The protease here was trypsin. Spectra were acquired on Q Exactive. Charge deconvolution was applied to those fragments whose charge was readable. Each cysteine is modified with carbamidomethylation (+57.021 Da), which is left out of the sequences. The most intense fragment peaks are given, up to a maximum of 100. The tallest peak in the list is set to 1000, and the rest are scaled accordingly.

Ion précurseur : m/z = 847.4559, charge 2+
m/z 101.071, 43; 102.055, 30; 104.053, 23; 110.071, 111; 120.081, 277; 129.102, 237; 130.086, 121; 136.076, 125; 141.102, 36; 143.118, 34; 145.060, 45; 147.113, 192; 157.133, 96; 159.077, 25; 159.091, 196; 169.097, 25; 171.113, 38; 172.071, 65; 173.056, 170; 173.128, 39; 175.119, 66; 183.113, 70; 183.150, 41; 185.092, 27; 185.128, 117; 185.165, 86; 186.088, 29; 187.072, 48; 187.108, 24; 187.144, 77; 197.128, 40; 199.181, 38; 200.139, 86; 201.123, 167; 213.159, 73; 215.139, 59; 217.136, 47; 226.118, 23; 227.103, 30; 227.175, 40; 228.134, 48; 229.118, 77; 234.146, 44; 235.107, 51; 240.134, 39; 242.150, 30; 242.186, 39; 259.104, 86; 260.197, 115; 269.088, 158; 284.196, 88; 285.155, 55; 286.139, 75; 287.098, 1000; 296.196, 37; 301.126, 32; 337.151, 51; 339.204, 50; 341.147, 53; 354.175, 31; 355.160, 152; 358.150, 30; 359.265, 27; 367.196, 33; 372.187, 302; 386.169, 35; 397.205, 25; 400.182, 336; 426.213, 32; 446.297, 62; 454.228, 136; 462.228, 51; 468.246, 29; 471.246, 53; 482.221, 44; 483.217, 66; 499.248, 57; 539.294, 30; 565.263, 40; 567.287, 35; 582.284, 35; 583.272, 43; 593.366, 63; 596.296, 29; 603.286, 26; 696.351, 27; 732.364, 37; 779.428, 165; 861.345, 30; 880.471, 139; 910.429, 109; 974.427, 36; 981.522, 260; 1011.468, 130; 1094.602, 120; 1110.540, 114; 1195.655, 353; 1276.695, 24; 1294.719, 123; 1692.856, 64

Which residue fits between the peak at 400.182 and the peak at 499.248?
The separation is 99.066, consistent with valine (V) at residue mass 99.068.

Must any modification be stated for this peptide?
None.

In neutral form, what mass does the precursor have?
Multiplying (m/z − 1.00728) by 2 gives a neutral mass of 1692.897 Da.

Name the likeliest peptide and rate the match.
DGNIVTLTTGEFSVLK
Confidence in the match: 99%

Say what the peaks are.
immonium E 102.055 | immonium F 120.081 | y1-H2O 129.102 | y1-NH3 130.086 | a2 145.060 | y1 147.113 | int(TG) 159.077 | int(SV-H2O) 169.097 | int(GN) 172.071 | b2 173.056 | int(VT-CO) 173.128 | int(VT-H2O) 183.113 | int(IV-CO) 185.165 | int(GE) 187.072 | int(SV) 187.108 | int(TL-CO) 187.144 | int(TL-H2O) 197.128 | int(NI-CO) 200.139 | int(VT) 201.123 | int(IV) 213.159 | int(TL) 215.139 | int(NI) 228.134 | int(FS) 235.107 | y2-H2O 242.186 | a3 259.104 | y2 260.197 | b3-H2O 269.088 | int(GNI) 285.155 | b3 287.098 | y3 359.265 | a4 372.187 | b4 400.182 | y4 446.297 | b5-NH3 482.221 | b5 499.248 | y10-NH3++ 539.294 | b6-H2O 582.284 | b6-NH3 583.272 | y5 593.366 | b7-NH3 696.351 | y7 779.428 | y8 880.471 | y9 981.522 | y10 1094.602 | y11 1195.655 | y12 1294.719

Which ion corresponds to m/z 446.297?
Peak at m/z 446.297, assigned y4: the last 4 residues (SVLK), charge 1+.

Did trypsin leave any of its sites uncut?
Missed sites: 0.

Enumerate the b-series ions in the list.
b2, b3, b4 and b5.

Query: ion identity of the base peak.
The peak at m/z 287.098 is the ion b3, which here means the first 3 residues (DGN), charge 1+.